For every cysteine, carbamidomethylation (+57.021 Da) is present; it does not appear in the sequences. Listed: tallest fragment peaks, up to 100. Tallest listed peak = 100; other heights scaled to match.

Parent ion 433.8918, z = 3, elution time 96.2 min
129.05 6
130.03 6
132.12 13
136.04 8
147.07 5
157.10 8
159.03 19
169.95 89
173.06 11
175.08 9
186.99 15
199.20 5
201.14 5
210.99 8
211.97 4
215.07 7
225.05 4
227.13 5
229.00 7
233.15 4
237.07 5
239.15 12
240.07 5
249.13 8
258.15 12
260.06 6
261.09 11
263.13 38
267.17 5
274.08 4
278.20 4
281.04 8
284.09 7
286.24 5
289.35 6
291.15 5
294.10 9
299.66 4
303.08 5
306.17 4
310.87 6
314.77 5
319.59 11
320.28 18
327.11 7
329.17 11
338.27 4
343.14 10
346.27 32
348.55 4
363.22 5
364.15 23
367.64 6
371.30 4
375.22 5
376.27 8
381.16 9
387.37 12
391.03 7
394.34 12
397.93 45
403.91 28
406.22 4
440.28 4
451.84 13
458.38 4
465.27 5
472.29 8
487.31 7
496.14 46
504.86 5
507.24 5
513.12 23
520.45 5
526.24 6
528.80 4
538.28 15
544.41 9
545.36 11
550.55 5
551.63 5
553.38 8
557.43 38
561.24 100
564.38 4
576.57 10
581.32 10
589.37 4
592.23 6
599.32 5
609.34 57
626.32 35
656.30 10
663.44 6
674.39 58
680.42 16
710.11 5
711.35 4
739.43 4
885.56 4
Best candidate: WPNDIIYNHK
Certainty: almost certain
Mods: none
Molecular formula: C61H86N16O16
Calculated monoisotopic mass: 1298.6408 Da
Precursor error: +9.8 ppm
Cleavages seen: 5 of 9
Precursor neutral mass: 1298.654 Da
Peak assignments:
* 147.07 = y1 +K
* 561.24 = y4 +YNH
* 674.39 = y5 +I
* 394.34 = y6++ +I
* 263.13 = y6+++
* 557.43 = y9++ +PND
* 513.12 = b4
* 626.32 = b5 +I
* 739.43 = b6 +I
* 496.14 = b4-NH3
* 381.16 = y3-NH3 or b3-NH3
* 397.93 = y3 or b3
* 451.84 = y7++ or b7++
* 136.04 = immonium Y
* 159.03 = immonium W

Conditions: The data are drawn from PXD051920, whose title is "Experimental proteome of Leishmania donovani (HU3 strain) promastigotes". Sample species: Leishmania donovani. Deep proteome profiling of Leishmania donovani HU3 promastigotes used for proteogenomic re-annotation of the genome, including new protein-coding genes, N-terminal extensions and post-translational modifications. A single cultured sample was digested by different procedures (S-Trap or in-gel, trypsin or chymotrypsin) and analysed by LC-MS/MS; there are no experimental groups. The sample: strain: HU3; material: promastigote cells; time: mid-logarithmic growth phase; medium: RPMI with 10% fetal bovine serum and hemin. Proteolysis: trypsin. Acquisition was done on LTQ Orbitrap Velos. Low-resolution MS/MS; allow 0.5 m/z on fragment masses.